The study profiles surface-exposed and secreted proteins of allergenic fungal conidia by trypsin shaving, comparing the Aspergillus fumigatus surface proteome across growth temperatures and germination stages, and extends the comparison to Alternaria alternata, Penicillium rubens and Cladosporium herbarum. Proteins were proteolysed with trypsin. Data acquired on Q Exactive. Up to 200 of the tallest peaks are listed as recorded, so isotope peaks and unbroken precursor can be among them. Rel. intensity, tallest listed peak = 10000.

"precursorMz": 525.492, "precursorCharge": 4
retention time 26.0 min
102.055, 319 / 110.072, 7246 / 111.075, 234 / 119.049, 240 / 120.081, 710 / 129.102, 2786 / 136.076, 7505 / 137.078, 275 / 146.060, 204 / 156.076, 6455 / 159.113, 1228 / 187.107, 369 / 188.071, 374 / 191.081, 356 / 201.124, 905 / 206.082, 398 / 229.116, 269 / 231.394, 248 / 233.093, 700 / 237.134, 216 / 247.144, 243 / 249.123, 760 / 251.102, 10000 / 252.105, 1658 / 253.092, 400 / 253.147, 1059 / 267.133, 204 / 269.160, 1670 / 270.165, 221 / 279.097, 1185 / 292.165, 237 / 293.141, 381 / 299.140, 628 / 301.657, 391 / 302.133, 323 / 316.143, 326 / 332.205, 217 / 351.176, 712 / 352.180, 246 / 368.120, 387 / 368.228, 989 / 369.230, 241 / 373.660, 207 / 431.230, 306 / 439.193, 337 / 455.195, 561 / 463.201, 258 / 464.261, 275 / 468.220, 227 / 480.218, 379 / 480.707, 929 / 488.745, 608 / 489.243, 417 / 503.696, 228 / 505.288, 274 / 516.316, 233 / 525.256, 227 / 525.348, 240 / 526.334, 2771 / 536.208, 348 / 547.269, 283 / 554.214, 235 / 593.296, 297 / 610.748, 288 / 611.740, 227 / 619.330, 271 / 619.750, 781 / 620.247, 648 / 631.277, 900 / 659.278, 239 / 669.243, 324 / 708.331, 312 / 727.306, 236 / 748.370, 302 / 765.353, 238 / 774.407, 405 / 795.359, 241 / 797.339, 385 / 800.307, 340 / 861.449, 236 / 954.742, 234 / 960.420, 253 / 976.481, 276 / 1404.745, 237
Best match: DYYKDDHSVDIENHVIH, 99%
Molecular formula: C92H131N25O32; Theoretical neutral mass: 2097.9392 Da; Protein match: GPI anchored protein, putative (AFUA_4G09600, Q4WPK6); Measured neutral mass: 2097.939 Da; Termini: one end was not made by the enzyme; Residues whose order the peaks leave open: D1-Y2, Y3-K4, H7-V9
Annotated peaks: y1 (156.076), y2 (269.160), y3 (368.228), y4 (505.288), y4 2+ (253.147), y5 (619.330), y6 (748.370), y7 (861.449), y7 2+ (431.230), y8 (976.481), y8 2+ (488.745), y13 2+ (765.353), b2 (279.097), b6 (800.307), b10 2+ (619.750), y5-NH3 2+ (301.657), b8-H2O 2+ (503.696), b10-H2O 2+ (610.748), a2 (251.102), int(SV-CO) (159.113), int(SV) (187.107), int(DI-CO) (201.124), int(DI) (229.116), int(HV) (237.134), int(DH) (253.092), int(YK) (292.165), int(SVD) (302.133), int(NHV) (351.176), int(DDH) (368.120), int(DHSV) (439.193), int(NHVI) (464.261), int(ENHV) (480.218), E immonium (102.055), H immonium (110.072), Y immonium (136.076), H immonium 13C (111.075), Y immonium 13C (137.078), a2 13C (252.105), y2 13C (270.165), int(NHV) 13C (352.180), y3 13C (369.230), y8 2+ 13C (489.243), b10 2+ 13C (620.247)